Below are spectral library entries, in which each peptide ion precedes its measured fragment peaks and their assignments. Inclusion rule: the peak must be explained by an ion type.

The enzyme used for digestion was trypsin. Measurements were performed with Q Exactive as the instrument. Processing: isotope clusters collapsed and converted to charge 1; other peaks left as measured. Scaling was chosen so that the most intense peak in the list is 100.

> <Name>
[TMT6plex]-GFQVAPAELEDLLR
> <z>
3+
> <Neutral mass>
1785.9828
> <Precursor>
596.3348
(120.081,5) [immonium F]
(141.102,13) [int AP-CO]
(158.093,3) [y1-NH3]
(169.097,14) [int AP]
(175.119,19) [y1]
(199.181,2) [int LL-CO]
(201.087,2) [int AE]
(201.124,1) [int DL-CO]
(215.139,2) [int EL-CO]
(227.175,1) [int LL]
(229.118,1) [int DL]
(230.170,7) [intact tag]
(243.134,3) [int EL]
(245.077,3) [int ED]
(271.176,3) [y2-NH3]
(287.195,9) [b1]
(298.140,13) [int PAE]
(358.161,5) [int LED]
(384.260,1) [y3-NH3]
(401.287,19) [y3]
(406.265,7) [a2]
(411.224,3) [int PAEL]
(434.260,25) [b2]
(471.245,1) [int LEDL]
(499.288,1) [y4-NH3]
(516.315,10) [y4]
(534.324,21) [a3]
(540.266,3) [int PAELE]
(562.319,100) [b3]
(633.392,16) [a4]
(645.357,8) [y5]
(655.294,4) [int PAELED]
(661.387,33) [b4]
(704.429,3) [a5]
(732.424,12) [b5]
(758.441,12) [y6]
(869.472,3) [y7-H2O]
(887.484,10) [y7]
(958.521,13) [y8]
(1055.574,28) [y9]
(1126.610,1) [y10]
$$$$
Est. probability: 99%

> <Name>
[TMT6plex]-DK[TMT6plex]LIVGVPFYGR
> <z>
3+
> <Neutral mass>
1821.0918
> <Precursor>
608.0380
(120.081,32) [immonium F]
(136.076,29) [immonium Y]
(158.092,13) [y1-NH3]
(175.119,39) [y1]
(215.113,5) [y2-NH3]
(217.133,14) [int PF-CO]
(230.170,100) [intact tag]
(232.140,4) [y2]
(245.128,14) [int PF]
(317.202,7) [a1]
(345.197,17) [b1]
(378.177,8) [y3-NH3]
(395.203,4) [y3]
(408.191,5) [int PFY]
(542.272,6) [y4]
(622.297,9) [y5-NH3]
(639.324,33) [y5]
(674.459,10) [a2]
(702.454,21) [b2]
(787.543,33) [a3]
(795.414,21) [y7]
(815.538,45) [b3]
(894.482,23) [y8]
(900.627,31) [a4]
(928.622,34) [b4]
(999.696,4) [a5]
(1007.566,11) [y9]
(1027.691,15) [b5]
(1084.712,66) [b6]
(1120.647,5) [y10]
(1183.781,28) [b7]
(1477.907,14) [y11]
(1822.092,24) [precursor]
$$$$
Est. probability: 99%

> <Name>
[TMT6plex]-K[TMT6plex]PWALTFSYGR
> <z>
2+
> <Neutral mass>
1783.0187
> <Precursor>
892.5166
(120.081,3) [immonium F]
(136.076,7) [immonium Y]
(158.092,8) [y1-NH3]
(159.092,3) [immonium W]
(175.119,22) [y1]
(215.114,2) [y2-NH3]
(230.170,100) [intact tag]
(232.140,2) [y2]
(355.176,11) [int PWA]
(378.177,3) [y3-NH3]
(395.203,2) [y3]
(465.210,2) [y4-NH3]
(468.261,3) [int PWAL]
(482.236,4) [y4]
(559.433,26) [a1]
(587.428,42) [b1]
(629.304,4) [y5]
(730.353,3) [y6]
(842.565,3) [a3]
(870.564,4) [b3]
(914.473,3) [y8]
(941.597,16) [b4]
(1054.682,14) [b5]
(1100.555,3) [y9]
(1137.719,4) [b6-H2O]
(1155.730,12) [b6]
(1179.594,5) [y10-H2O]
(1274.805,3) [a7]
(1284.788,3) [b7-H2O]
(1302.798,3) [b7]
(1389.830,7) [b8]
$$$$
Est. probability: 99%